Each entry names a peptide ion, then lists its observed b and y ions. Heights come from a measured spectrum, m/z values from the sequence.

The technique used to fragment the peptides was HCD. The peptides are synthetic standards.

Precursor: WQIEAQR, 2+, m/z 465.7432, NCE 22
  616.341  1000 y(5)
  315.145  408 b(2)
  503.257  252 y(4)
  744.400  176 y(6)
  374.215  77 y(3)
  428.229  56 b(3)
  175.119  24 y(1)
  372.704  22 y(6)++
  303.178  20 y(2)
  557.272  10 b(4)
  628.309  2 b(5)
  756.367  2 b(6)
  308.674  2 y(5)++

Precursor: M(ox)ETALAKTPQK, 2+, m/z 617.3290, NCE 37
  372.224  1000 y(3)
  277.085  497 b(2)
  672.404  436 y(6)
  473.272  353 y(4)
  785.488  296 y(7)
  856.525  294 y(8)
  957.573  282 y(9)
  378.133  222 b(3)
  601.367  190 y(5)
  147.113  138 y(1)
  449.170  121 b(4)
  275.171  102 y(2)
  479.290  56 y(9)++
  393.248  56 y(7)++
  1086.615  45 y(10)
  633.291  38 b(6)
  862.434  37 b(8)
  562.254  36 b(5)
  301.187  29 y(5)++
  428.766  28 y(8)++
  480.247  19 b(9)++

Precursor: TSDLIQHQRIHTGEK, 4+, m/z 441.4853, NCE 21
  525.618  1000 y(13)+++
  554.629  856 y(14)+++
  189.087  163 b(2)
  487.276  148 y(12)+++
  617.326  101 y(10)++
  673.868  100 y(11)++
  553.297  86 y(9)++
  449.581  85 y(11)+++
  484.767  44 y(8)++
  304.114  43 b(3)
  147.113  33 y(1)
  539.609  27 b(14)+++
  730.410  25 y(12)++
  530.282  11 b(5)

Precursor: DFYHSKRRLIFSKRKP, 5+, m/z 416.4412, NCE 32
  551.678  1000 y(13)+++
  116.071  867 y(1)
  505.991  382 y(12)+++
  606.032  281 y(14)+++
  263.103  129 b(2)
  615.394  82 y(5)
  400.267  75 y(3)
  762.462  41 y(6)
  244.166  39 y(2)
  528.362  34 y(4)
  381.735  23 y(6)++
  308.200  23 y(5)++
  264.684  20 y(4)++
  438.277  19 y(7)++

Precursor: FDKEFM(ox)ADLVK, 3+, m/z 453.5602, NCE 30
  147.113  1000 y(1)
  606.302  605 y(10)++
  548.789  374 y(9)++
  545.329  289 y(5)
  246.181  211 y(2)
  359.265  208 y(3)
  520.240  176 b(4)
  667.309  173 b(5)
  968.476  164 y(8)
  263.103  152 b(2)

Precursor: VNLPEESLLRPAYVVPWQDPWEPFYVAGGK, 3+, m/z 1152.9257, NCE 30
  1250.620  1000 y(11)
  838.446  890 y(8)
  214.119  845 b(2)
  1680.932  807 b(15)
  888.923  604 y(15)++
  1365.647  334 y(12)
  1776.838  286 y(15)
  332.193  283 y(4)
  1151.642  254 b(10)
  967.488  240 y(9)
  327.203  208 b(3)
  1581.864  208 b(14)
  741.901  202 b(13)++
  625.814  173 y(11)++
  261.156  166 y(3)
  594.325  141 y(6)
  1565.787  131 y(27)++
  431.261  128 y(5)
  791.435  121 b(14)++
  1493.706  116 y(13)
  938.457  112 y(16)++
  1482.795  75 b(13)
  204.134  60 y(2)
  741.393  51 y(7)
  1319.732  46 b(12)
  1679.785  44 y(14)
  840.970  38 b(15)++
  147.113  35 y(1)
  682.341  33 b(6)

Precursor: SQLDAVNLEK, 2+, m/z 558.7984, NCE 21
  216.098  1000 b(2)
  901.499  834 y(8)
  788.415  443 y(7)
  329.182  205 b(3)
  673.388  110 y(6)
  503.282  102 y(4)
  602.351  86 y(5)
  444.209  52 b(4)
  276.155  37 y(2)
  614.314  35 b(6)
  147.113  34 y(1)
  451.253  21 y(8)++
  389.239  21 y(3)
  841.441  13 b(8)
  970.484  11 b(9)
  728.357  7 b(7)

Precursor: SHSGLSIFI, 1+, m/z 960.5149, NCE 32
  225.098  1000 b(2)
  482.236  789 b(5)
  569.268  667 b(6)
  369.152  468 b(4)
  682.352  412 b(7)
  312.130  391 b(3)
  829.420  310 b(8)
  279.170  96 y(2)
  873.483  52 y(8)
  392.254  20 y(3)
  736.424  19 y(7)

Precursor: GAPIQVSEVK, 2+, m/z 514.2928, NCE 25
  450.263  1000 y(8)++
  689.383  94 y(6)
  566.330  86 b(6)
  899.520  59 y(8)
  129.066  44 b(2)
  147.113  37 y(1)
  561.324  33 y(5)
  339.203  33 b(4)
  462.256  30 y(4)
  226.119  29 b(3)
  802.467  24 y(7)
  246.181  24 y(2)
  467.261  12 b(5)

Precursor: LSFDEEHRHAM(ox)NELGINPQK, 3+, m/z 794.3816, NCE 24
  1005.460  1000 b(17)++
  863.386  565 b(14)++
  948.439  446 b(16)++
  372.224  183 y(3)
  830.920  155 y(14)++
  1118.016  87 b(19)++
  147.113  86 y(1)
  1134.527  84 y(19)++
  959.963  82 y(16)++
  685.301  81 b(11)++
  684.340  81 y(12)++
  806.844  75 b(13)++
  1091.011  66 y(18)++
  486.267  64 y(4)
  611.784  63 b(10)++
  201.123  47 b(2)
  891.897  46 b(15)++
  762.391  44 y(13)++
  1017.477  44 y(17)++
  1159.578  41 y(10)
  769.457  39 y(7)
  463.219  29 b(4)